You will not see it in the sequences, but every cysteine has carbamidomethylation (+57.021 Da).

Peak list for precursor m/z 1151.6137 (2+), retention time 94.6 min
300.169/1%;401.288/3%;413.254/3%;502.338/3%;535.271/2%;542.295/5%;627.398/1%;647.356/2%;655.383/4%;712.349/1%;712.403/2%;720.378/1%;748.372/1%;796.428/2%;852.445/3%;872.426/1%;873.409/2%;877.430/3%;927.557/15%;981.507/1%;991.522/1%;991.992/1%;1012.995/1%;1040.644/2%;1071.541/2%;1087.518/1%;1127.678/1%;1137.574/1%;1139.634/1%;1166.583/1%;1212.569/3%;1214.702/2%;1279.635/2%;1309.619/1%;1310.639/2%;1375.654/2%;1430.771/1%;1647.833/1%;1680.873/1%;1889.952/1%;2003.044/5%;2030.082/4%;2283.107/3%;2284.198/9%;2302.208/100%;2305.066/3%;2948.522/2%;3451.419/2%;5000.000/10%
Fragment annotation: y3 401.288; y4 502.338; y8 927.557; y9 1040.644; y10 1127.678; y11 1214.702; y13 1430.771; y15 1647.833; y17 1889.952; y18 2003.044; b2 300.169; b3 413.254; b4 542.295; b5 655.383; b6 712.403; b7 872.426; b12 1375.654; p 2302.208
Assignment: WLIELGCSESSLPTNLTLLR
Estimated probability: 0.99
Next best: nothing close
Elemental formula: C102H168N26O32S; Precursor mass error: +3.9 ppm; Matched intensity: 69%; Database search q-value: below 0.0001; Order not fixed by the main ion series: W1-L2, S8-E9, P13-L16, L18-R20

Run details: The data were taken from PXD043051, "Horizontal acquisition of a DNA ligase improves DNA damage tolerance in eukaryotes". Sample species: Adineta vaga. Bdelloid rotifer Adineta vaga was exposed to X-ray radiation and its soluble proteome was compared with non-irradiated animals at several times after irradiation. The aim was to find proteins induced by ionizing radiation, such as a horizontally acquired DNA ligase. Recorded for this sample: material: whole animal soluble protein extract. The protease here was trypsin. Spectra from timsTOF Pro.